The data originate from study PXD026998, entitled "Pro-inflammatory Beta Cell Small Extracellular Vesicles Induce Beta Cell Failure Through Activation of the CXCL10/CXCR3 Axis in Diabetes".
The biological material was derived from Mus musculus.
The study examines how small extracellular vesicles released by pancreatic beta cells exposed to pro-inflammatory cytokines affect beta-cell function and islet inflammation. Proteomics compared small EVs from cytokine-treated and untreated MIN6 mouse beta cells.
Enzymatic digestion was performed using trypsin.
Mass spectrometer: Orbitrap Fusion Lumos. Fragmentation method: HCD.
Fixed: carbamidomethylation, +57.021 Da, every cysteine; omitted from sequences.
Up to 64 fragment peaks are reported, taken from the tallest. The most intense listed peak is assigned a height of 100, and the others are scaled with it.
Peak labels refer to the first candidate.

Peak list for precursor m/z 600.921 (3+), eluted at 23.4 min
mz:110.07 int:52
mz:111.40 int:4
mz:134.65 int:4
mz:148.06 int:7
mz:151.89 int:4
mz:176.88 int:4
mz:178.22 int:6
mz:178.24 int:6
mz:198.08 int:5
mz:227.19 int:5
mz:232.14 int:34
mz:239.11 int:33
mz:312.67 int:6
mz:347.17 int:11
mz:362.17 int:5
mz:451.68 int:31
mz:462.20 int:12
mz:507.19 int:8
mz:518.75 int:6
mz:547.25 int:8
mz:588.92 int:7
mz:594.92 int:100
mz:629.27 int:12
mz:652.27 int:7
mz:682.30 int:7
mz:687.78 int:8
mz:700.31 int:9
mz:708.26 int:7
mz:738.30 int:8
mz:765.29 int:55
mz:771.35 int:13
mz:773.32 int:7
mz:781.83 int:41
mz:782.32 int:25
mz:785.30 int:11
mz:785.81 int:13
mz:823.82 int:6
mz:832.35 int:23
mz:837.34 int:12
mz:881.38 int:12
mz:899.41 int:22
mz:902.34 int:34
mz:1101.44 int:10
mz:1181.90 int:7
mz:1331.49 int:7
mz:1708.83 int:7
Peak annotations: 232.14 [y2], 347.17 [y3], 462.20 [y4], 708.26 [y6], 765.29 [y7], 902.34 [y8], 451.68 [y8++], 1101.44 [y10], 652.27 [y12++], 687.78 [y13++], 738.30 [y14++], 781.83 [y15++], 832.35 [y16++], 239.11 [b2], 629.27 [b6], 700.31 [b7], 771.35 [b8], 899.41 [b9], 547.25 [b11++], 785.30 [b15++], 507.19 [y9-NH3++], 823.82 [y16-NH3++], 682.30 [b7-H2O], 881.38 [b9-H2O], 594.92 [precursor-H2O+++], 110.07 [immonium H], 785.81 [b15++ iso1]
Likeliest peptide: HTSTAMAAQHGMDDDGR (confident)
Elemental formula: C69H109N25O28S2
Intensity explained: 81%
Specificity: one end was not made by the enzyme